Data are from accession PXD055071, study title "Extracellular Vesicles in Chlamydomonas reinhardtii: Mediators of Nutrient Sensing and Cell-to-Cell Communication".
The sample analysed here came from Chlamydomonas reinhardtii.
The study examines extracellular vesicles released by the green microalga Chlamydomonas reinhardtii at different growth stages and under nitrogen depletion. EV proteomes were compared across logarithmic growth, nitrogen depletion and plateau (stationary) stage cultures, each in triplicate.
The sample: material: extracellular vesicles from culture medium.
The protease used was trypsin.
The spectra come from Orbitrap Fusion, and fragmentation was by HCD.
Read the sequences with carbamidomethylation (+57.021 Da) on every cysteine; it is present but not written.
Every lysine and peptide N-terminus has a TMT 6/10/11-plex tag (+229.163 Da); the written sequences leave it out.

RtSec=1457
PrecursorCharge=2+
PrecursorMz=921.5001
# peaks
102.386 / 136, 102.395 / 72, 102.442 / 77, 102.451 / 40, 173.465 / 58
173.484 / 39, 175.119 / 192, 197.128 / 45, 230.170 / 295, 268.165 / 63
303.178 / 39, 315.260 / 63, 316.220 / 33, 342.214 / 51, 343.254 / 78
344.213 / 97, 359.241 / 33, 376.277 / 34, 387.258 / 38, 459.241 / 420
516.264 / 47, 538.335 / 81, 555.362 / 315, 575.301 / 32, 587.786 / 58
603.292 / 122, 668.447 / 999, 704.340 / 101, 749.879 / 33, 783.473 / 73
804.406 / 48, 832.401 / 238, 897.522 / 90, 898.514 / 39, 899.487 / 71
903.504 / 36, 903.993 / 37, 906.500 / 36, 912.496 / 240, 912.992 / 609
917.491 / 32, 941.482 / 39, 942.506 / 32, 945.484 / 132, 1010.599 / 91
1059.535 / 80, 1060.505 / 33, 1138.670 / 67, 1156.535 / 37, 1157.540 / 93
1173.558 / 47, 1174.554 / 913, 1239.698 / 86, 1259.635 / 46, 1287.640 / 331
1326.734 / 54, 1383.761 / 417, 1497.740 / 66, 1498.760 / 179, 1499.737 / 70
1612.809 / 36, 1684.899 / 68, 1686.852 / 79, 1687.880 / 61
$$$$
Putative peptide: NDGSTQLNDIPVALR (99%)
PTMs: only the fixed ones; Molecular formula: C75[13C]4H133N22[15N]O27; Calculated monoisotopic mass: 1840.9846 Da; Mass error: +0.6 ppm; Matched intensity: 77%; Bond coverage: 12 of 14
Annotated peaks:
* 175.119 = y(1)
* 197.128 = internal PV
* 230.170 = whole tag
* 268.165 = internal PVA
* 316.220 = a(1)
* 342.214 = y(3)-NH3
* 344.213 = b(1)
* 359.241 = y(3)
* 459.241 = b(2)
* 516.264 = b(3)
* 538.335 = y(5)-NH3
* 555.362 = y(5)
* 575.301 = a(4)
* 603.292 = b(4)
* 668.447 = y(6)
* 704.340 = b(5)
* 783.473 = y(7)
* 804.406 = a(6)
* 832.401 = b(6)
* 897.522 = y(8)
* 912.496 = parent-H2O(2+)
* 912.992 = parent-NH3(2+)
* 917.491 = a(7)
* 945.484 = b(7)
* 1010.599 = y(9)
* 1059.535 = b(8)
* 1156.535 = b(9)-H2O
* 1174.554 = b(9)
* 1239.698 = y(11)
* 1287.640 = b(10)
* 1326.734 = y(12)
* 1383.761 = y(13)